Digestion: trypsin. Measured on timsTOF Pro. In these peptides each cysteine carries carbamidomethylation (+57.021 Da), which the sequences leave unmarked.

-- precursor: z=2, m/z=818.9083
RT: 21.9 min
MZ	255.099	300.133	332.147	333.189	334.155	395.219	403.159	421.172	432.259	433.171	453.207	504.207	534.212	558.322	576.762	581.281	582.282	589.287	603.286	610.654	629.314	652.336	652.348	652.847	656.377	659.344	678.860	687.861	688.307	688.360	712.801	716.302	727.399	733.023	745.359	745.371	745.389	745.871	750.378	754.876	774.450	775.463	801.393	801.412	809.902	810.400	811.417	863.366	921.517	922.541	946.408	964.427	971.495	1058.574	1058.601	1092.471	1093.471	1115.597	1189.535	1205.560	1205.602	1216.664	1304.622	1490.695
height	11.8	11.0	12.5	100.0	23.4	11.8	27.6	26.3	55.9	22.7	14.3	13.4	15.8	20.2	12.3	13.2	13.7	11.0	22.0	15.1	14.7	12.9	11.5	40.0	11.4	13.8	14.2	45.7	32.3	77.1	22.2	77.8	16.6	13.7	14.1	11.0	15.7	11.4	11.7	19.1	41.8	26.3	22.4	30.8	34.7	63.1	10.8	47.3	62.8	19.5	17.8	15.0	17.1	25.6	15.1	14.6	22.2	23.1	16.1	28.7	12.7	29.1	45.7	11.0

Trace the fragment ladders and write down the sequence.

The neutral mass of the precursor (m/z 818.9083, 2+) is 1635.802 Da.

The y series is read from the C-terminus and starts from water plus a proton (19.018):
y2 333.189: +314.171 = possibly K + W (order not shown)
y3 432.259: +99.070 = V
y? 774.450: +342.191 = possibly R + W (order not shown)
y? 921.517: +147.067 = F
y? 1058.574: +137.057 = H
y? 1115.597: +57.023 = G
y? 1216.664: +101.067 = T
Remainder from the last y ion to MH+: 420.15 = a gap of unknown composition

b series, read from the N-terminus, starting from a proton (1.007):
b? 421.172: +420.165 = a gap of unknown composition
b? 716.302: +295.130 = a gap of unknown composition
b? 863.366: +147.064 = F
b? 964.427: +101.061 = T
b? 1092.471: +128.044 = Q
b? 1205.560: +113.089 = L/I
b? 1304.622: +99.062 = V
b? 1490.695: +186.073 = W
Last b ion to whole peptide (MH+, less water): 128.10 = K

So far the sequence reads [420.165]TGHFTQLVWK, with masses in place of the unread parts. Leu and Ile weigh the same, so both are written L.

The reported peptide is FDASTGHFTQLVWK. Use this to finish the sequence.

420.165: FDAS, 420.164 by calculation
Whole peptide: calculated 1635.805 Da, measured 1635.802.

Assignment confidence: almost certain
Fragment assignments:
333.189 y2
716.302 b7
810.400 parent-NH3(2+)
921.517 y7
432.259 y3
863.366 b8
687.861 y12(2+)
1304.622 b12
774.450 y6
809.902 parent-H2O(2+)
688.307 a7
1216.664 y10
1205.560 b11
403.159 b4-H2O
421.172 b4
1058.574 y8
1115.597 y9
603.286 b11(2+)
946.408 b9-H2O
964.427 b9
1092.471 b10
678.860 y12-H2O(2+)
504.207 b5-H2O
652.348 y11(2+)
656.377 y5-NH3
745.871 y13(2+) iso1
745.371 y13(2+)
1490.695 b13